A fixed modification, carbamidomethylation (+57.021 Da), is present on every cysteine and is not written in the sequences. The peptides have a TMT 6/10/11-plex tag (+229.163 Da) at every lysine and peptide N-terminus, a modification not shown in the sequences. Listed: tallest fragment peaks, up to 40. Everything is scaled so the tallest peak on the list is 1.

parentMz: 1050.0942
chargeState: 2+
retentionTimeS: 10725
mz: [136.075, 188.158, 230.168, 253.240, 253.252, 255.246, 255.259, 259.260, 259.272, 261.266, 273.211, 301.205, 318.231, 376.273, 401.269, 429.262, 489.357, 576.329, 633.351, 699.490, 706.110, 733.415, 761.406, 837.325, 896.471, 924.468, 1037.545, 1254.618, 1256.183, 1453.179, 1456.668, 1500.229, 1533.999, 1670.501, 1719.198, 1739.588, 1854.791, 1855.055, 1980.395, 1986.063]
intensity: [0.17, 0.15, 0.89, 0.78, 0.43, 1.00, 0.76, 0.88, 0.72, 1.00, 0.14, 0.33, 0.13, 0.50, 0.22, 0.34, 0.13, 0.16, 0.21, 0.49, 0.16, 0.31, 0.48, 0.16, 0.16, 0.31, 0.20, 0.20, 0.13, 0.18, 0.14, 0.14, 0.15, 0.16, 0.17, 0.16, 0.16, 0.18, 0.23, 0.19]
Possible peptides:
#1 AQFGQYLSEFPLIK	99%
Modified residues: only the fixed ones
Precursor mass error: -6.2 ppm
Matched intensity: 38%
Cleavages seen: 10 of 13
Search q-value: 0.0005
Protein: Acyl-CoA dehydrogenase family member 9 (MGAL_10B005387, A0A8B6GUY1)
Position in protein: 357-370
Measured neutral mass: 2098.174 Da
Order not shown by the fragments: S8-F10, P11-L12
Interpreted peaks: 376.27: y1, 489.36: y2, 699.49: y4, 301.21: b1, 429.26: b2, 576.33: b3, 633.35: b4, 761.41: b5, 924.47: b6, 1037.55: b7, 273.21: a1, 401.27: a2, 733.42: a5, 896.47: a6, 136.08: imm. Y, 230.17: cleaved tag

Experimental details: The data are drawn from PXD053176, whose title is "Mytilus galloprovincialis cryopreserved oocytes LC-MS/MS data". Source organism: Mytilus galloprovincialis. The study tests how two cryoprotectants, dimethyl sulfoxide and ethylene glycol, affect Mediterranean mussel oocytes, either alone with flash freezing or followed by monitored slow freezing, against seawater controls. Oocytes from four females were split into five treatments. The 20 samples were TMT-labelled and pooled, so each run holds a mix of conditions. Experimental condition: material: oocytes; multiplexed conditions: seawater control, DMSO 1.5 M, ethylene glycol 1.5 M, each cryoprotectant with flash freezing or monitored slow freezing; fraction: 7. The protease here was trypsin. Recorded on LTQ Orbitrap Elite.